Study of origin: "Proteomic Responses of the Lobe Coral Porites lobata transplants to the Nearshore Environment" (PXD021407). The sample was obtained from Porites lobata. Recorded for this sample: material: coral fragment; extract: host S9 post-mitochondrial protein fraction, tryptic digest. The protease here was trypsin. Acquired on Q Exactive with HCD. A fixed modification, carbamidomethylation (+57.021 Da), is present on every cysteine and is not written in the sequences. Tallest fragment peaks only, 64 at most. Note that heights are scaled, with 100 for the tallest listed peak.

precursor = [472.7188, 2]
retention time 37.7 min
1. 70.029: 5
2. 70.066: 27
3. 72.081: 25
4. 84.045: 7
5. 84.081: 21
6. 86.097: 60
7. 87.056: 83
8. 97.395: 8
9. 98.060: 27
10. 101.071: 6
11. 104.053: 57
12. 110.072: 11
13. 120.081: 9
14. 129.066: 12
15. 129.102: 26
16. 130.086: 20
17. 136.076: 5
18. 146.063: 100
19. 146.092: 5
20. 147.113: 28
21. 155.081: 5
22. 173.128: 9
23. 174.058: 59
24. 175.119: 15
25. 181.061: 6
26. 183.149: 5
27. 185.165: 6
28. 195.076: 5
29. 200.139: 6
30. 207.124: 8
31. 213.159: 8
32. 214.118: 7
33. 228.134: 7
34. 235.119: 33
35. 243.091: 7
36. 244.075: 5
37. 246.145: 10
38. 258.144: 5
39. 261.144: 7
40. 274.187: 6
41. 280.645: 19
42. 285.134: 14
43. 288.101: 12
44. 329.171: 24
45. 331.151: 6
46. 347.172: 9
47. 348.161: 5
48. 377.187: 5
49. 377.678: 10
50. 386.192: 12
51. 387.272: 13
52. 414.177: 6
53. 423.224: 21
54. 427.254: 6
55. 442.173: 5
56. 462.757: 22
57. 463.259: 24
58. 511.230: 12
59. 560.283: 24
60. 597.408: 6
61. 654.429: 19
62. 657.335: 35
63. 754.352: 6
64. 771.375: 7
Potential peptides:
* (+42.01)-MNPHFEK	secure
Mods: acetylation on the N-terminus | Formula: C42H61N11O12S | Calculated mass: 943.4222 Da | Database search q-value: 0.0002 | Protein match: Nuclear transport factor 2 (PLOB_00044638, A0ABN8PMC0) | Protein positions: 1-7 | Observed mass: 943.423 Da | Stretches of unproven order: F5-E6
Explained peaks: 70.066 imm. P, 84.045 imm. E-H2O, 84.081 imm. K-NH3, 87.056 imm. N, 104.053 imm. M, 110.072 imm. H, 120.081 imm. F, 129.102 y1-H2O, 130.086 y1-NH3, 146.063 a1, 147.113 y1, 174.058 b1, 207.124 int. PH-CO, 235.119 int. PH, 258.144 y2-H2O, 280.645 y4++, 285.134 int. HF, 288.101 b2, 329.171 y5++, 377.187 y6-H2O++, 377.678 y6-NH3++, 386.192 y6++, 414.177 int. HFE, 423.224 y3, 511.230 int. PHFE, 560.283 y4, 657.335 y5, 754.352 y6-NH3, 771.375 y6